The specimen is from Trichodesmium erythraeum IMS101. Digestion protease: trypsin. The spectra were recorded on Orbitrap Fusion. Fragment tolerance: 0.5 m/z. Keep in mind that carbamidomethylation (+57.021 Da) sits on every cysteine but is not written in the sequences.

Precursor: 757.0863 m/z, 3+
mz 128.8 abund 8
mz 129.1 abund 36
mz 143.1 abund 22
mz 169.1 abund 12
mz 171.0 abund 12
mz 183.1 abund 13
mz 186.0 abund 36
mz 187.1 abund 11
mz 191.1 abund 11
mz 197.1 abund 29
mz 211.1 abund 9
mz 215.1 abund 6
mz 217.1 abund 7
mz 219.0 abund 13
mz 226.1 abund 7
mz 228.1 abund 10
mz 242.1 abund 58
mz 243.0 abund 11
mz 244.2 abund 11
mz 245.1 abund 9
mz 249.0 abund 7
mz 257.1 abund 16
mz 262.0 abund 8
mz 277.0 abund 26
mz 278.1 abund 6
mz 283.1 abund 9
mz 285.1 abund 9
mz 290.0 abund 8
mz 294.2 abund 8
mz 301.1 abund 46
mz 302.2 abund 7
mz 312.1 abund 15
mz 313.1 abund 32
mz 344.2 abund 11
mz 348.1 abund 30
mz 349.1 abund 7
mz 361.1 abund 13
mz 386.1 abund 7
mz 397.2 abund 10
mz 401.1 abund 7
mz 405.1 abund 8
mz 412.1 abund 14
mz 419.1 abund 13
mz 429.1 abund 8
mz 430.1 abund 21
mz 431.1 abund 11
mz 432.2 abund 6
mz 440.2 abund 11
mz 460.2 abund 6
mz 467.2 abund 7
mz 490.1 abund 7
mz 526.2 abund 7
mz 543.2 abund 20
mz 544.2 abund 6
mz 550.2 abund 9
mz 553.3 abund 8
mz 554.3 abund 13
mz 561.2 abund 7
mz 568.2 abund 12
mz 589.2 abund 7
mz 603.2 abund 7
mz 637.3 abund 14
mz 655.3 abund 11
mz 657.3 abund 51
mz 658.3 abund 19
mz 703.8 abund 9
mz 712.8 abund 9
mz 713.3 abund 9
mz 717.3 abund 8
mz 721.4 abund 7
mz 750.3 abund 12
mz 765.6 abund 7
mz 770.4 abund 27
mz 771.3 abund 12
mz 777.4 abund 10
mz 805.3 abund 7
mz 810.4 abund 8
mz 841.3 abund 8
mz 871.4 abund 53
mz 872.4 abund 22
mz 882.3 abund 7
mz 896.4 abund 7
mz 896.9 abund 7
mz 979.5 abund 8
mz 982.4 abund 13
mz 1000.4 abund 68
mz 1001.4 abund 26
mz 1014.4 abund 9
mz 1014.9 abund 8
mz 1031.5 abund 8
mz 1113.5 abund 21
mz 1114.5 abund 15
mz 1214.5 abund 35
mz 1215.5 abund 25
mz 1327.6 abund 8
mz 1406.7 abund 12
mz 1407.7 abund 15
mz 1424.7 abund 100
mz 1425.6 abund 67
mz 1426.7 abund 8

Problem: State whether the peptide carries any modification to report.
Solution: Nope.

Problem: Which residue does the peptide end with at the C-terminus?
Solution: Lysine, i.e. K.

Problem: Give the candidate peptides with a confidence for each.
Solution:
* AAVAFEAGKPLTIETINLEGPK, very strong, 99%

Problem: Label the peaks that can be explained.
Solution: y1-H2O at 129.1 | b2 at 143.1 | y2-H2O at 226.1 | b3 at 242.1 | y2 at 244.2 | y3-H2O at 283.1 | a4 at 285.1 | y3 at 301.1 | b4 at 313.1 | y4-H2O at 412.1 | y4 at 430.1 | b5 at 460.2 | y5-NH3 at 526.2 | y5 at 543.2 | y5 M+1 at 544.2 | b6 at 589.2 | y12-H2O++ at 655.3 | y6 at 657.3 | y6 M+1 at 658.3 | y13++ at 712.8 | b8 at 717.3 | b15++ at 750.3 | y7 at 770.4 | y7 M+1 at 771.3 | y14++ at 777.4 | y15++ at 805.3 | y8 at 871.4 | y8 M+1 at 872.4 | y17-H2O++ at 896.4 | y18++ at 979.5 | y9-H2O at 982.4 | y9 at 1000.4 | y9 M+1 at 1001.4 | y19++ at 1014.4 | y10 at 1113.5 | y10 M+1 at 1114.5 | y11 at 1214.5 | y11 M+1 at 1215.5 | y12 at 1327.6 | y13-H2O at 1406.7 | y13-NH3 at 1407.7 | y13 at 1424.7 | y13 M+1 at 1425.6

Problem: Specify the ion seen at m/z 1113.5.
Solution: m/z 1113.5, ion y10, the last 10 residues (IETINLEGPK), charge 1+.

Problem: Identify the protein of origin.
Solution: S-(hydroxymethyl)glutathione dehydrogenase (Tery_2840, Q110R0), residues 5 to 26.

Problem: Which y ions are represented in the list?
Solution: y2, y3, y4, y5, y6, y7, y8, y9, y10, y11, y12, y13, y14, y15, y18 and y19.